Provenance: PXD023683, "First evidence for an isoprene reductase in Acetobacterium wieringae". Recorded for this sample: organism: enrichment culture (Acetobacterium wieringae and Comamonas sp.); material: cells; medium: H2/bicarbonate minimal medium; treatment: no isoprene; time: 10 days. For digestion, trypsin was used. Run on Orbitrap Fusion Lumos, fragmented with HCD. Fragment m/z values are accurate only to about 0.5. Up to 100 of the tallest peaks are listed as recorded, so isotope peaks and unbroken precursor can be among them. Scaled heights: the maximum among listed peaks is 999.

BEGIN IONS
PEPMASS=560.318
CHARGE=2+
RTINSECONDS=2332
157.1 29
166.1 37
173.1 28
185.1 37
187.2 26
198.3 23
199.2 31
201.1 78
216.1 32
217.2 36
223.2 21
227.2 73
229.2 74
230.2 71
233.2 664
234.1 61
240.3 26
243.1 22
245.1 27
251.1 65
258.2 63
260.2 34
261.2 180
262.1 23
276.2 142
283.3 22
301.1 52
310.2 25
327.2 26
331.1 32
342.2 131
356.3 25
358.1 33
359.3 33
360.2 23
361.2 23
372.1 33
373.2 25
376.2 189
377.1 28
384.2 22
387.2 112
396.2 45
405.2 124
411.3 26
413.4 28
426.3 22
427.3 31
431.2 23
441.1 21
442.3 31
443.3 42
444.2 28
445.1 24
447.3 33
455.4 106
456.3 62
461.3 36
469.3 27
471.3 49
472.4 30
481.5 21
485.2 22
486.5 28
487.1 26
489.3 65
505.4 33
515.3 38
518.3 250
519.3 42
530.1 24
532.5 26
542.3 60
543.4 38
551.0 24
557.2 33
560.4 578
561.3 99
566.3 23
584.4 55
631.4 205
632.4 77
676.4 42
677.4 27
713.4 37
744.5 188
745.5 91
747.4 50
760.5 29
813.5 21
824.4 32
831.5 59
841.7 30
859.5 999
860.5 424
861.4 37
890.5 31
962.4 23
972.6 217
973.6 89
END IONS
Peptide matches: {"FLDLILEEK": "99%"}
Modifications: none; Bonds covered: 8 of 8; Observed mass: 1118.621 Da
Ions assigned: 276.2 -> y2 | 405.2 -> y3 | 518.3 -> y4 | 631.4 -> y5 | 744.5 -> y6 | 859.5 -> y7 | 972.6 -> y8 | 261.2 -> b2 | 376.2 -> b3 | 489.3 -> b4 | 973.6 -> b8 | 258.2 -> y2-H2O | 387.2 -> y3-H2O | 243.1 -> b2-H2O | 471.3 -> b4-H2O | 584.4 -> b5-H2O | 233.2 -> a2 | 377.1 -> b3 13C | 519.3 -> y4 13C | 632.4 -> y5 13C | 745.5 -> y6 13C | 860.5 -> y7 13C